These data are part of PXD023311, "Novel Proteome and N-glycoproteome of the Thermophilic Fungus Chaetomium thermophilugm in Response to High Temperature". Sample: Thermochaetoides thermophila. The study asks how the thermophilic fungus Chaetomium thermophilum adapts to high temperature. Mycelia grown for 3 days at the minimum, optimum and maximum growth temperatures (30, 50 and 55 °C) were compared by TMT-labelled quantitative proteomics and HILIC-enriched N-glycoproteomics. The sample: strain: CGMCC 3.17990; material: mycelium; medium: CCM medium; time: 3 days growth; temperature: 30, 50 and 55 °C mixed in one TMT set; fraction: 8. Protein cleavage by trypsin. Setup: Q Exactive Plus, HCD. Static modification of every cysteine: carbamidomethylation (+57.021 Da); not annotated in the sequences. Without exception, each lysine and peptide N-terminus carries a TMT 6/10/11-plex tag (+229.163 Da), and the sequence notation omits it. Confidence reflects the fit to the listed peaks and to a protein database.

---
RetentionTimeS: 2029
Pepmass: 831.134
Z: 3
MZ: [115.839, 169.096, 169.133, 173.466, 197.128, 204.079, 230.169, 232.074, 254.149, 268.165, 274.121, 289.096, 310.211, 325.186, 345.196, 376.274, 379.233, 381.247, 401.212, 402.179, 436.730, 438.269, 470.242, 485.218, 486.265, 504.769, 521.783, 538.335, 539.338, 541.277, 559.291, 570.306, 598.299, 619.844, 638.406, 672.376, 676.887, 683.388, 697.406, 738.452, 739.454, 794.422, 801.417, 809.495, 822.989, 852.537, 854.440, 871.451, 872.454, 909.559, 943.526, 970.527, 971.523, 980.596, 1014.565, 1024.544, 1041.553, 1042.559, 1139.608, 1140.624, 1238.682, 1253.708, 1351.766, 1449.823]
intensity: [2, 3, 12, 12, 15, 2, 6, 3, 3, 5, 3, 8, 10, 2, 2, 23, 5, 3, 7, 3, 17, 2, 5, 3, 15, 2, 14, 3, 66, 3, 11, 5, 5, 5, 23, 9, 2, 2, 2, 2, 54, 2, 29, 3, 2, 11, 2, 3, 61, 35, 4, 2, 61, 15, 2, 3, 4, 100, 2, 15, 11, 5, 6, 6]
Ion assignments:
* 376.274 = y1
* 539.338 = y2
* 638.406 = y3
* 739.454 = y4
* 852.537 = y5
* 909.559 = y6
* 980.596 = y7
* 1140.624 = y8
* 1253.708 = y9
* 676.887 = y10^2
* 1449.823 = y11
* 345.196 = b1
* 559.291 = b3
* 672.376 = b4
* 801.417 = b5
* 872.454 = b6
* 971.523 = b7
* 1042.559 = b8
* 1139.608 = b9
* 1238.682 = b10
* 1351.766 = b11
* 541.277 = b3-18
* 854.440 = b6-18
* 1024.544 = b8-18
* 943.526 = a7
* 1014.565 = a8
* 169.096 = int. AP
* 169.133 = int. PV-28
* 197.128 = int. PV
* 204.079 = int. CA-28
* 232.074 = int. CA
* 268.165 = int. VAP
* 274.121 = int. LC
* 289.096 = int. CAG
* 310.211 = int. PVL
* 381.247 = int. APVL
* 402.179 = int. LCAG
* 470.242 = int. PVLC
* 598.299 = int. PVLCAG
* 230.169 = tag ion
Sequences that fit:
* DVDLEAVAPVLCAGITVYK (99%)
Formula: C107[13C]8H189N23[15N]2O33S | Share of listed intensity explained: 84% | Backbone bonds with an ion: 17 of 18 | Neutral mass: 2490.380 Da | Order not shown by the fragments: V2-D3